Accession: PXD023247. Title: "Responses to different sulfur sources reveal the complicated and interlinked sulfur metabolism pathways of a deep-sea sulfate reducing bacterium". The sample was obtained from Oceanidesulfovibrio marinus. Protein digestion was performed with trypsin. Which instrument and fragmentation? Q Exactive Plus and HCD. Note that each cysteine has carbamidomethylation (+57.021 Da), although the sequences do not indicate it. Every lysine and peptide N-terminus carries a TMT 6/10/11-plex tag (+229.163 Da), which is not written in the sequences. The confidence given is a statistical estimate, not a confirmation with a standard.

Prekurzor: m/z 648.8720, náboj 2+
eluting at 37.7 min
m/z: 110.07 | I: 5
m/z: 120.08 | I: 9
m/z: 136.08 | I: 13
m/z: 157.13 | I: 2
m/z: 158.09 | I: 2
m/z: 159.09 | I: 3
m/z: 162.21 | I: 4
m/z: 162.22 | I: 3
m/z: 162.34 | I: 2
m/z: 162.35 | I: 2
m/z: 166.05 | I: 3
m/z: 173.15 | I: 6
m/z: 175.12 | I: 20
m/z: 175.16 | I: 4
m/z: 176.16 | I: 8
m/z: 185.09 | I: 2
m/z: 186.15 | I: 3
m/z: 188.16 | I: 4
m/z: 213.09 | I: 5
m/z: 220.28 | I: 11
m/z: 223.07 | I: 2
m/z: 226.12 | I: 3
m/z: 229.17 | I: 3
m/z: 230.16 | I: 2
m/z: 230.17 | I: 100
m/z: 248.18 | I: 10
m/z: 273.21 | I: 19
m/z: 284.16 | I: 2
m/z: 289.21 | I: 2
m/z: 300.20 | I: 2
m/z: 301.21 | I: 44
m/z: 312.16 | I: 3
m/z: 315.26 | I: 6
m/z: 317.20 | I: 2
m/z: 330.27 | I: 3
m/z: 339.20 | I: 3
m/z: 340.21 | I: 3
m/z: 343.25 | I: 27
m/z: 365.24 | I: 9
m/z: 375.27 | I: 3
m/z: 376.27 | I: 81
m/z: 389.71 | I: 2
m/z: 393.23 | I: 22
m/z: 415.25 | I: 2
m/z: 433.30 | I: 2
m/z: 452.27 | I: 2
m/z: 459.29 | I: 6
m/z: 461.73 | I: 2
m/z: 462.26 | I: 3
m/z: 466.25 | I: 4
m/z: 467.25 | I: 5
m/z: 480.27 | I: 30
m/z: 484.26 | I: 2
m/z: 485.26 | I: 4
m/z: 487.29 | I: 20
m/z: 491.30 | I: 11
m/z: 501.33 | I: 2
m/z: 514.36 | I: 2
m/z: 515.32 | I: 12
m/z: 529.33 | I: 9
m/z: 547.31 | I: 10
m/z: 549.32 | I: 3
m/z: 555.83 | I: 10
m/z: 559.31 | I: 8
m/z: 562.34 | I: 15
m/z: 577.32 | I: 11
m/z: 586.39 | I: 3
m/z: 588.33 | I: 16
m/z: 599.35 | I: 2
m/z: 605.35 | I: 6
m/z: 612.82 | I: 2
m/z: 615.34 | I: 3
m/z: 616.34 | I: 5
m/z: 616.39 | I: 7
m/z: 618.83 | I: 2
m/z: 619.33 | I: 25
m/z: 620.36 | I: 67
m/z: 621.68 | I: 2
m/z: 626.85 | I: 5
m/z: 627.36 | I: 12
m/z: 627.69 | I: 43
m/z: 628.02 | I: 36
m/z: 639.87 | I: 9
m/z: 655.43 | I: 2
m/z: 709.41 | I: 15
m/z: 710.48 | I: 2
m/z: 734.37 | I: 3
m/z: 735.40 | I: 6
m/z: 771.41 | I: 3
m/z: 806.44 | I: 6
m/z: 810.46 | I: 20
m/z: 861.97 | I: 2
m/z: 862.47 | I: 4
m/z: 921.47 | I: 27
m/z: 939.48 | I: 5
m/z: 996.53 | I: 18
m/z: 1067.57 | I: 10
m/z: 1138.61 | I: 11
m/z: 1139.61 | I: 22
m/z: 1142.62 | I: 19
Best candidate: AWTFADK
Probability correct: 99%
Not ruled out: none
PTMs: only the fixed ones
Precursor mass error: +1.1 ppm
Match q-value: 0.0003
Source protein: Rubrerythrin (DQK91_21470, A0A6P1ZEA9)
Location: 160-166
Species: Oceanidesulfovibrio marinus
Fragment assignments: {"Imm-F": 120.08, "Imm-W": 159.09, "whole tag": 230.17, "a1": 273.21, "b1": 301.21, "y1": 376.27, "a2": 459.29, "b2": 487.29, "y2": 491.30, "y3": 562.34, "b3": 588.33, "precursor-H2O++": 639.87, "y4": 709.41, "b4": 735.40, "b5": 806.44, "y5": 810.46, "b6": 921.47, "y6": 996.53}